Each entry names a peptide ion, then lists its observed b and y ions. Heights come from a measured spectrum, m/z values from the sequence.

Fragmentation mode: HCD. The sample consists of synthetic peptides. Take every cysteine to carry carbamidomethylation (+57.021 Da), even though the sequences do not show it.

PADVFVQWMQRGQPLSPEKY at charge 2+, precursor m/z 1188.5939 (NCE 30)
169.0972 6 b2
284.1241 58 b3
310.1761 52 y2
383.1925 39 b4
439.2187 15 y3
530.2609 42 b5
536.2715 100 y4
623.3035 55 y5
629.3293 24 b6
757.3879 15 b7
833.4404 79 y7
997.5013 9 y16(2+)
1018.5204 9 y9
1047.0355 12 y17(2+)
1174.6215 9 y10
1302.6801 9 y11
1358.6674 9 b11
1433.7206 15 y12
1543.7474 48 b13
1619.7999 9 y13
1753.8843 18 b15
1840.9163 15 b16

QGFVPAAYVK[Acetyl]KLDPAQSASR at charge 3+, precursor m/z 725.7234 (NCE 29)
175.1190 2 y1
186.0873 5 b2
333.1557 23 b3
358.6879 3 y7(2+)
420.2201 3 y4
432.2242 4 b4
536.7909 3 y10(2+)
548.2787 2 y5
619.3158 1 y6
621.8437 6 y11(2+)
671.3779 4 y12(2+)
716.3686 42 y7
752.9095 8 y13(2+)
788.4281 12 y14(2+)
823.9467 7 y15(2+)
831.3955 13 y8
872.4730 100 y16(2+)
921.9911 13 b17(2+)
944.4796 14 y9
995.5414 5 y18(2+)
1024.0522 4 y19(2+)
1072.5746 9 y10
1242.6801 6 y11
1341.7485 2 y12

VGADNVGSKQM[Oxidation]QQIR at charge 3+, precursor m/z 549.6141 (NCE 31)
157.0972 26 b2
175.1190 9 y1
228.1343 6 b3
288.2030 4 y2
343.1612 7 b4
416.2616 4 y3
457.2041 8 b5
474.2582 6 y7(2+)
517.7742 7 y8(2+)
544.3202 6 y4
546.2849 76 y9(2+)
556.2725 3 b6
595.8192 22 y10(2+)
652.8406 24 y11(2+)
691.3556 7 y5
710.3541 28 y12(2+)
736.8618 1 b14(2+)
745.8726 28 y13(2+)
774.3834 100 y14(2+)
819.4141 10 y6
947.5091 2 y7
1034.5411 2 y8
1091.5626 8 y9

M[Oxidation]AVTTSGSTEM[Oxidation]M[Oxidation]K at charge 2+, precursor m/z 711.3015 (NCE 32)
219.0798 72 b2
294.1482 6 y2
318.1482 100 b3
419.1959 10 b4
441.1836 9 y3
520.2436 3 b5
570.2262 4 y4
607.2756 5 b6
671.2739 6 y5
751.3291 14 b8
758.3059 7 y6
815.3274 19 y7
902.3594 31 y8
1003.4071 30 y9
1104.4547 67 y10
1203.5232 14 y11
1274.5603 2 y12

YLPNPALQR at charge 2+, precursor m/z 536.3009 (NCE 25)
277.1547 10 b2
292.6794 1 y5(2+)
398.2272 100 y7(2+)
454.7693 2 y8(2+)
584.3515 21 y5
698.3944 2 y6
795.4471 34 y7

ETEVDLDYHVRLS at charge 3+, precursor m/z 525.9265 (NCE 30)
106.0499 3 y1
110.0706 4 Imm-H
219.1339 2 y2
231.0975 28 b2
306.1848 12 y5(2+)
360.1401 6 b3
375.2350 19 y3
387.7165 29 y6(2+)
445.2299 21 y7(2+)
459.2086 2 b4
474.3035 25 y4
501.7720 36 y8(2+)
559.2855 100 y9(2+)
608.8196 51 y10(2+)
611.3624 27 y5
673.3409 33 y11(2+)
723.8648 5 y12(2+)
774.4257 14 y6
889.4526 18 y7
1002.5367 4 y8
1117.5636 10 y9

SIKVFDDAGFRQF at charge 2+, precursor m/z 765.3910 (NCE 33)
201.1234 12 b2
329.2183 14 b3
428.2867 46 b4
450.2459 4 y3
575.3552 6 b5
597.3143 6 y4
654.3358 13 y5
665.3329 33 y11(2+)
725.3729 48 y6
840.3999 33 y7
955.4268 35 y8
1102.4952 100 y9
1201.5636 54 y10
1329.6586 11 y11

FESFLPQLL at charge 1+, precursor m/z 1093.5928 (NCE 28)
245.1860 1 y2
277.1183 5 b2
364.1503 8 b3
373.2445 3 y3
470.2973 100 y4
511.2187 4 b4
583.3813 8 y5
624.3028 5 b5
721.3555 1 b6
849.4141 4 b7
962.4982 5 b8